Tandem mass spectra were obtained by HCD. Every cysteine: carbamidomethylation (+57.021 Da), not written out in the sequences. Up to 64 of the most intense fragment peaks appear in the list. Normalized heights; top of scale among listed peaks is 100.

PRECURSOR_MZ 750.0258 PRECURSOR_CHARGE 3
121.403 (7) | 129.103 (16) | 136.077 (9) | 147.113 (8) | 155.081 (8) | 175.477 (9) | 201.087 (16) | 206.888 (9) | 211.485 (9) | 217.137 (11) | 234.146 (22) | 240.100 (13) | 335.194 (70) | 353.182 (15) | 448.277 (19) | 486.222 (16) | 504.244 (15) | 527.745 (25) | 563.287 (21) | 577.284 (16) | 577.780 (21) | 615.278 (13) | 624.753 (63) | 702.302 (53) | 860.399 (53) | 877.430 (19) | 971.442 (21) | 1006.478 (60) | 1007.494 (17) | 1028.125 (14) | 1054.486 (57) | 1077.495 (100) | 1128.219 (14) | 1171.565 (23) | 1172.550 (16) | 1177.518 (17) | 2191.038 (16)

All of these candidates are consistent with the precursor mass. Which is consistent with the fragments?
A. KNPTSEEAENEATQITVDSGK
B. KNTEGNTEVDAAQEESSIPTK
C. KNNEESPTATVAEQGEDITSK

The answer is C. Looking at matched b and y ions, we get 2 for A, 1 for B and 12 for C.

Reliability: 0.99
Assignments: y10 = 1077.50, y3 = 335.19, y9 = 1006.48, b10-H2O = 1054.49, b6 = 702.30, y8-NH3 = 860.40, b10-H2O++ = 527.75, b11 = 1171.57, y2 = 234.15, b9 = 971.44, b11-NH3++ = 577.78, y4 = 448.28, y8 = 877.43, AE internal = 201.09, b11-H2O++ = 577.28, y1-H2O = 129.10, b4 = 486.22, b5 = 615.28, y1 = 147.11